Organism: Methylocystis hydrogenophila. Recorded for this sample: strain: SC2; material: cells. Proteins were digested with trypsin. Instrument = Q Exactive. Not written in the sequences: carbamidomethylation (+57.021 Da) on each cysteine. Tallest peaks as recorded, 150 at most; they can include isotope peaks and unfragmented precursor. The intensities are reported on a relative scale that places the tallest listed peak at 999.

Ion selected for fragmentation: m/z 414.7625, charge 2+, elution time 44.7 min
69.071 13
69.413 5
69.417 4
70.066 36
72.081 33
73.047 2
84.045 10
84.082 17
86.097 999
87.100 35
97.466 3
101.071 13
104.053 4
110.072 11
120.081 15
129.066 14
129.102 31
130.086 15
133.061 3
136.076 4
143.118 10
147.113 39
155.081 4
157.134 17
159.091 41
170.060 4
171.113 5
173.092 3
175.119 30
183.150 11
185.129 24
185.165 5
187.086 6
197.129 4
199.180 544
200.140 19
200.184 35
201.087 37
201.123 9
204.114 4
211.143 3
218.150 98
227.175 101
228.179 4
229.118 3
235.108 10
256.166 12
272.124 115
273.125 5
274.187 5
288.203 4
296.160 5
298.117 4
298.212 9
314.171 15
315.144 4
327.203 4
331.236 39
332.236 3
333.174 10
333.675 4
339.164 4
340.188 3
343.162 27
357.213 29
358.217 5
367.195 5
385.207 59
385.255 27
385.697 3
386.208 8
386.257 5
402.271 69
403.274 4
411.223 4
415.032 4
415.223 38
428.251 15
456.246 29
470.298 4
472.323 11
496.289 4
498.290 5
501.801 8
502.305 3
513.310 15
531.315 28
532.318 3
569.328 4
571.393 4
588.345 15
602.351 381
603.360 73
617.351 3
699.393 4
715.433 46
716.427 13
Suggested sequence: LIAEALAK [confident, 99%]
Formula: C38H69N9O11
Monoisotopic mass: 827.5117 Da
Matched intensity: 83%
Bond coverage: 7 of 7
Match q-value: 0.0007
Protein match: 1-acyl-sn-glycerol-3-phosphate acyltransferase (EHO51_06380, A0A3G8M377)
Protein positions: 232-239
Neutral mass: 827.510 Da
Stretches of unproven order: none
Ions assigned: 84.045 Imm-E-H2O, 84.082 Imm-K-NH3, 86.097 Imm-L/I, 87.100 Imm-L/I iso1, 129.102 y1-H2O, 130.086 y1-NH3, 147.113 y1, 157.134 int IA-CO, 173.092 int AE-CO, 185.129 int IA, 199.180 a2, 200.140 y2-H2O, 200.184 a2 iso1, 201.087 int AE, 201.123 y2-NH3, 218.150 y2, 227.175 b2, 228.179 b2 iso1, 256.166 int ALA, 272.124 int AEA, 273.125 int AEA iso1, 296.160 int IAE-H2O, 298.212 b3, 314.171 int IAE, 331.236 y3, 332.236 y3 iso1, 385.207 int IAEA, 386.208 int IAEA iso1, 402.271 y4, 403.274 y4 iso1, 470.298 a5, 498.290 b5, 531.315 y5, 532.318 y5 iso1, 602.351 y6, 603.360 y6 iso1, 715.433 y7